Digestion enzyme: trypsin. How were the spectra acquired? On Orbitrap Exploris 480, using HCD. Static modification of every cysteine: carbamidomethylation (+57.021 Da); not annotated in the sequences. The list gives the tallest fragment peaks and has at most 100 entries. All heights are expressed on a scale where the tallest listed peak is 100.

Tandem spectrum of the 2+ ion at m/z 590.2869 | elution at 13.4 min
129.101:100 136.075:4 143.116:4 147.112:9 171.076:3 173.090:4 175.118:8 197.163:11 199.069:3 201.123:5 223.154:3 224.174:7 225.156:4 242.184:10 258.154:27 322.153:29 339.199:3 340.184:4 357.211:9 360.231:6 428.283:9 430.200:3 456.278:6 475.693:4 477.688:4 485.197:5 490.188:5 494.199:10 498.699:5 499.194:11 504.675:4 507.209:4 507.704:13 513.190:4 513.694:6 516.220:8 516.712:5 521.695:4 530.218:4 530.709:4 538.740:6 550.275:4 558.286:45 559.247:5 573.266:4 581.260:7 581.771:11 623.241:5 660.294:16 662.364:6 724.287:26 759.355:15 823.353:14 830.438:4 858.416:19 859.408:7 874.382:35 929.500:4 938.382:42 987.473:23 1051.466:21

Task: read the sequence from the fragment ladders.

The precursor, m/z 590.2869 with charge state 2+, has neutral mass 1178.559 Da.

With water plus a proton (19.018) as the starting point, the y ladder from the C-terminus reads:
y1 175.118: +156.100 = R
y2 322.153: +147.035 = M(+15.99)
y4 494.199: +172.046 = a gap that could be D + G
y5 623.241: +129.042 = E
y6 724.287: +101.046 = T
y7 823.353: +99.066 = V
y8 938.382: +115.029 = D
y9 1051.466: +113.084 = L/I
Interval from the last y ion to the full peptide (MH+): 128.10 = K

The b ions, taken from the N-terminus, build up from a proton (1.007):
b2 242.184: +241.177 = a gap that could be K + L/I
b3 357.211: +115.027 = D
b4 456.278: +99.067 = V
b(n) 858.416: +402.138 = an open gap
Interval from the last b ion to the full peptide (MH+ less H2O): 303.14 = a gap that could be M(+15.99) + R

Partial sequence: KLDVTE<gap 172.046>M(+15.99)R. Any L could be I.

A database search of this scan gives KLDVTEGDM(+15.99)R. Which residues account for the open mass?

The gap of 172.046 is GD, calculated 172.048.
Calculated mass 1178.560 Da; observed 1178.559 Da.

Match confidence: 99%
Peak annotations:
175.118: y1
224.174: b2-H2O
225.156: b2-NH3
242.184: b2
258.154: y2-CH4SO
322.153: y2
339.199: b3-H2O
340.184: b3-NH3
357.211: b3
428.283: a4
430.200: y4-CH4SO
456.278: b4
494.199: y4
558.286: precursor-CH4SO²⁺
559.247: y5-CH4SO
581.771: precursor-NH3²⁺
623.241: y5
660.294: y6-CH4SO
724.287: y6
759.355: y7-CH4SO
823.353: y7
858.416: b8
874.382: y8-CH4SO
938.382: y8
987.473: y9-CH4SO
1051.466: y9